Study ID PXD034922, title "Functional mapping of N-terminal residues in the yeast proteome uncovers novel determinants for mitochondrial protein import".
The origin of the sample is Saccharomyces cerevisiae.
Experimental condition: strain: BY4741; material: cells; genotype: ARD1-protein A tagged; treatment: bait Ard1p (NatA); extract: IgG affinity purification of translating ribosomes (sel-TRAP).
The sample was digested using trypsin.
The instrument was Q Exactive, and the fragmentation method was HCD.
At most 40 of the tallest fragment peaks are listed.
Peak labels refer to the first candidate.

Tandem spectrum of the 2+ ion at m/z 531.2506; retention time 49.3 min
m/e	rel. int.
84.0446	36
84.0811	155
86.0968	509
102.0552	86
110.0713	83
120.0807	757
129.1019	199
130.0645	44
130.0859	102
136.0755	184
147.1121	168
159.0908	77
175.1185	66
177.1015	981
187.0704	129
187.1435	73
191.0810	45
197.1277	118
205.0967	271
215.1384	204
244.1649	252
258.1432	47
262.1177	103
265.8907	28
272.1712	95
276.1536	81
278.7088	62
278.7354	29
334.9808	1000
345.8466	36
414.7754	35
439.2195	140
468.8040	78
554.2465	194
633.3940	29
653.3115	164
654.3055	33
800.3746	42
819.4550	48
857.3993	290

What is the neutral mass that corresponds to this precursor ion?
1060.487 Da [(m/z − 1.00728) × 2].

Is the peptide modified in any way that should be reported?
Yes. What should be reported: deamidation on N6.

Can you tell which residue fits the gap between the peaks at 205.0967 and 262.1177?
The two peaks differ by 57.0210; this matches glycine (G), residue mass 57.0215.

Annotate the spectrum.
imm. E-H2O at 84.04, imm. K-NH3 at 84.08, imm. E at 102.06, imm. F at 120.08, y1-H2O at 129.10, y1-NH3 at 130.09, imm. Y at 136.08, y1 at 147.11, a2 at 177.10, b2 at 205.10, y2-H2O at 258.14, b3 at 262.12, y2 at 276.15, y3 at 439.22, y4 at 554.25, y5 at 653.31, y6 at 800.37, y7 at 857.40

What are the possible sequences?
GFGFVN(deam)YEK
How sure: 0.99

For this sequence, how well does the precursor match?
From the calculated m/z, 531.2506, an error of +0.1 ppm follows.